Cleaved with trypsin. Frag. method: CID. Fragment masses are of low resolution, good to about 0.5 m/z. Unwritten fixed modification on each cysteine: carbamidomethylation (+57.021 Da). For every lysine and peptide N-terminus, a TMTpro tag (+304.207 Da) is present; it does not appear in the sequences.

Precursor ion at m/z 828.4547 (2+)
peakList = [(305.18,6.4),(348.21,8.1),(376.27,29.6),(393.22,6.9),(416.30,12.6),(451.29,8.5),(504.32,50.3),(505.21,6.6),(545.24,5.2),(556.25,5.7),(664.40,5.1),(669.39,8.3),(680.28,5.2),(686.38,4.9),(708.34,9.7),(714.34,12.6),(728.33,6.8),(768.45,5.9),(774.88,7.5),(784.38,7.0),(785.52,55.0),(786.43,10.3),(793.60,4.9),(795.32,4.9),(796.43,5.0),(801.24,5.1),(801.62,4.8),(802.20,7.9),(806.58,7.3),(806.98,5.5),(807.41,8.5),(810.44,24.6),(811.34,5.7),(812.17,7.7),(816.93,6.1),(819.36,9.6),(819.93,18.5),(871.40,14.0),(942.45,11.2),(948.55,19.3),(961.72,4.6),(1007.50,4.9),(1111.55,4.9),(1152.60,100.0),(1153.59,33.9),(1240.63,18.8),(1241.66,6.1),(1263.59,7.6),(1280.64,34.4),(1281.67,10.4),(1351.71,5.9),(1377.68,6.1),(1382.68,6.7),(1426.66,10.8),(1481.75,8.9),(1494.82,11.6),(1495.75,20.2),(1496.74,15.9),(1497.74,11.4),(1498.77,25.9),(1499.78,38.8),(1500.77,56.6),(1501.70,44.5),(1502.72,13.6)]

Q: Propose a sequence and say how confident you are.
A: AQPLAYYEAAVR, 99%

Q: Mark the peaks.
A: 348.21 a_1; 376.27 b_1; 416.30 y_4; 504.32 b_2; 505.21 b_2 isotope; 545.24 y_5; 686.38 a_4; 708.34 y_6; 714.34 b_4; 768.45 b_5-17; 785.52 b_5; 786.43 b_5 isotope; 819.36 precursor-18^2+; 871.40 y_7; 942.45 y_8; 948.55 b_6; 1111.55 b_7; 1152.60 y_10; 1153.59 y_10 isotope; 1240.63 b_8; 1241.66 b_8 isotope; 1263.59 y_11-17; 1280.64 y_11; 1281.67 y_11 isotope; 1382.68 b_10; 1481.75 b_11

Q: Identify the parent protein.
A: Pseudouridylate synthase RPUSD2 (RPUSD2, Q8IZ73), residues 172 to 183.

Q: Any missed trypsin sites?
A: Missed cleavages: none.

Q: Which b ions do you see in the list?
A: b1, b2, b4, b5, b6, b7, b8, b10 and b11.